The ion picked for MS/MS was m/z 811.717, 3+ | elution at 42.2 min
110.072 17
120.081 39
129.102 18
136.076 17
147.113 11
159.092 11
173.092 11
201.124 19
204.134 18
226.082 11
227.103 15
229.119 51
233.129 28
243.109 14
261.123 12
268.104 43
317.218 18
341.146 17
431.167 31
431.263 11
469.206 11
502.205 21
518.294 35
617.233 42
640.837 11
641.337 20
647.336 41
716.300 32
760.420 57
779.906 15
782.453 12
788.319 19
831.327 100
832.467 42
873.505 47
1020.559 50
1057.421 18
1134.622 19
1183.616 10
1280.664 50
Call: (carb)-SHYADVDPENQNFLLESNLGK [leaning]
Neutral mass: 2432.129 Da
Interpreted peaks: 147.113 y1 +K | 204.134 y2 +G | 317.218 y3 +L | 431.263 y4 +N | 518.294 y5 +S | 647.336 y6 +E | 760.420 y7 +L | 873.505 y8 +L | 1134.622 y10 +NF | 268.104 b2 +(carb)-SH | 431.167 b3 +Y | 502.205 b4 +A | 617.233 b5 +D | 716.300 b6 +V | 831.327 b7 +D | 1057.421 b9 +PE | 129.102 y1-H2O | 227.103 internal PE | 243.109 internal NQ | 341.146 internal PEN | 469.206 internal PENQ | 110.072 imm. H | 120.081 imm. F | 136.076 imm. Y

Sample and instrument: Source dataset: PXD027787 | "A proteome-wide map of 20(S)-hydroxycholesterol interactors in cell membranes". Species of origin: Mus musculus. Conditions of this sample: strain: NIH3T3; material: cell lysate; extract: biotinylated 20(S)-hydroxycholesterol probe pulldown. enzyme=trypsin. Fragmentation mode: HCD.